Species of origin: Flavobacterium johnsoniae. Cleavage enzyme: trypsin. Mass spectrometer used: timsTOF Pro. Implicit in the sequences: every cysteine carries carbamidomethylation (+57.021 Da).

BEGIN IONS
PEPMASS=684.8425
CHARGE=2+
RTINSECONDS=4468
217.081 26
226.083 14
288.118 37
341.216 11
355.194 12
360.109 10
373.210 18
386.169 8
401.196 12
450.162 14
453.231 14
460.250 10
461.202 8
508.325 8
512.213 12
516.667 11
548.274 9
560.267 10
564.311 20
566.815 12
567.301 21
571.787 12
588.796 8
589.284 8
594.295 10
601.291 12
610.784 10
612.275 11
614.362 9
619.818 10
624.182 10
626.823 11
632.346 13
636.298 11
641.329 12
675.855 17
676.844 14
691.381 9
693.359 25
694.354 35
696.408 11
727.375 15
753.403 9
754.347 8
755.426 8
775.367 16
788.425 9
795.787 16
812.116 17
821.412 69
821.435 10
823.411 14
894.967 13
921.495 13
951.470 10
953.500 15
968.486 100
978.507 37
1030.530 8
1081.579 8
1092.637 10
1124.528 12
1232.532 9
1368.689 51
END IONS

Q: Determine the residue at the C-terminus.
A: R, that is, arginine.

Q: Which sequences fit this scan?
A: TDAIFQELEFR (prob. 0.99)

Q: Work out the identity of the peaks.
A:
- 968.486: y7
- 821.412: y6
- 288.118: b3
- 217.081: b2
- 693.359: y5
- 564.311: y4
- 373.210: a4
- 401.196: b4
- 951.470: y7-NH3
- 548.274: b5
- 1081.579: y8

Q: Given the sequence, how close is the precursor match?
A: The theoretical value, m/z 684.8433, yields a relative error of -1.2 ppm.